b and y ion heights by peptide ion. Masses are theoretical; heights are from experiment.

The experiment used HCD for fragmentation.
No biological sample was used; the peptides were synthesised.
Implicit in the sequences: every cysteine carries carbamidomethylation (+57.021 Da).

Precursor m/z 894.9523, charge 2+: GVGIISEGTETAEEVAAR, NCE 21
(175.119 12) "y1"
(214.119 8) "b3"
(246.156 12) "y2"
(317.193 28) "y3"
(327.203 53) "b4"
(416.262 11) "y4"
(440.287 56) "b5"
(527.319 15) "b6"
(545.304 9) "y5"
(656.361 26) "b7"
(674.347 16) "y6"
(675.313 6) "y13^2+"
(713.383 8) "b8"
(731.855 29) "y14^2+"
(745.384 18) "y7"
(788.397 8) "y15^2+"
(814.430 5) "b9"
(816.907 18) "y16^2+"
(846.432 36) "y8"
(943.473 14) "b10"
(975.474 19) "y9"
(1044.521 10) "b11"
(1076.522 27) "y10"
(1133.543 82) "y11"
(1244.600 8) "b13"
(1262.586 32) "y12"
(1349.618 100) "y13"
(1373.643 5) "b14"
(1462.702 53) "y14"
(1472.712 12) "b15"
(1543.749 5) "b16"

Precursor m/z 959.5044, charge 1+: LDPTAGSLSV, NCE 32
(205.118 18) "y2"
(229.118 12) "b2"
(318.202 9) "y3"
(326.171 9) "b3"
(427.219 10) "b4"
(498.256 58) "b5"
(533.293 16) "y6"
(555.277 40) "b6"
(642.309 84) "b7"
(731.393 100) "y8"
(755.393 45) "b8"
(842.425 12) "b9"

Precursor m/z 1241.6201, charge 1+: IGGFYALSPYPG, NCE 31
(171.113 2) "b2"
(173.092 100) "y2"
(228.134 3) "b3"
(336.155 19) "y3"
(375.203 10) "b4"
(433.208 21) "y4"
(520.240 34) "y5"
(538.266 10) "b5"
(609.303 56) "b6"
(633.324 4) "y6"
(704.361 7) "y7"
(722.387 8) "b7"
(809.419 7) "b8"
(906.472 6) "b9"
(1069.535 6) "b10"

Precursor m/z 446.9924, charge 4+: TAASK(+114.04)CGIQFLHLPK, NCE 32
(147.113 19) "y1"
(173.092 79) "b2"
(244.129 8) "b3"
(244.166 100) "y2"
(247.658 7) "y4^2+"
(304.200 4) "y5^2+"
(357.250 31) "y3"
(377.734 5) "y6^2+"
(441.763 9) "y7^2+"
(494.309 29) "y4"
(498.305 2) "y8^2+"
(514.601 3) "b13^3+"
(526.816 14) "y9^2+"
(538.292 7) "y13^3+"
(606.832 33) "y10^2+"
(607.393 20) "y5"
(727.900 5) "y11^2+"
(754.461 54) "y6"
(771.417 10) "y12^2+"
(882.520 36) "y7"
(995.604 3) "y8"
(1052.625 7) "y9"
(1212.656 11) "y10"

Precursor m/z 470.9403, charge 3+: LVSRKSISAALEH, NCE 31
(156.077 100) "y1"
(213.160 14) "b2"
(235.124 1) "y4^2+"
(285.119 20) "y2"
(314.158 2) "y6^2+"
(336.214 8) "b6^2+"
(392.756 5) "b7^2+"
(398.203 11) "y3"
(436.272 2) "b8^2+"
(456.293 2) "b4"
(469.241 19) "y4"
(471.790 2) "b9^2+"
(507.309 5) "b10^2+"
(540.278 17) "y5"
(556.315 1) "y10^2+"
(563.851 2) "b11^2+"
(584.388 9) "b5"
(599.831 73) "y11^2+"
(627.310 31) "y6"
(649.365 39) "y12^2+"
(671.420 14) "b6"
(740.394 3) "y7"
(784.504 4) "b7"
(827.426 1) "y8"
(1013.610 6) "b10"

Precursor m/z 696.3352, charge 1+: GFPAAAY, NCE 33
(182.081 37) "y1"
(205.097 9) "b2"
(253.118 14) "y2"
(302.150 49) "b3"
(324.155 11) "y3"
(373.187 39) "b4"
(395.193 8) "y4"
(444.224 49) "b5"
(492.245 100) "y5"
(515.261 19) "b6"

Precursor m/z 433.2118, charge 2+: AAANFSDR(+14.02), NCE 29
(143.081 77) "b2"
(189.135 37) "y1"
(214.119 16) "b3"
(269.635 2) "y4^2+"
(304.162 15) "y2"
(326.656 5) "y5^2+"
(328.162 3) "b4"
(362.175 3) "y6^2+"
(391.194 63) "y3"
(475.230 3) "b5"
(538.262 86) "y4"
(652.305 85) "y5"
(723.342 100) "y6"
(794.379 9) "y7"

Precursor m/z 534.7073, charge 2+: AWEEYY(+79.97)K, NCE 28
(147.113 10) "y1"
(258.124 64) "b2"
(387.166 2) "b3"
(390.142 22) "y2"
(499.189 10) "y6^2+"
(553.206 31) "y3"
(682.248 27) "y4"
(811.291 100) "y5"
(997.370 6) "y6"

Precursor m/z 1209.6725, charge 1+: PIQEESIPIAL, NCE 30
(211.144 35) "b2"
(339.203 100) "b3"
(413.276 25) "y4"
(468.245 70) "b4"
(526.360 5) "y5"
(597.288 86) "b5"
(684.320 92) "b6"
(797.404 9) "b7"
(894.457 8) "b8"

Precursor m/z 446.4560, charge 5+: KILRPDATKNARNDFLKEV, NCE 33
(118.086 100) "y1"
(242.186 58) "b2"
(247.129 8) "y2"
(362.229 17) "b6^2+"
(375.224 83) "y3"
(397.748 17) "b7^2+"
(448.272 25) "b8^2+"
(488.308 25) "y4"
(502.607 8) "y13^3+"
(531.966 67) "b14^3+"
(546.296 17) "y9^2+"
(580.988 17) "b15^3+"
(603.317 25) "y10^2+"
(618.683 17) "b16^3+"
(723.451 17) "b6"
(750.403 17) "y6"
(797.445 17) "b14^2+"
(870.979 17) "b15^2+"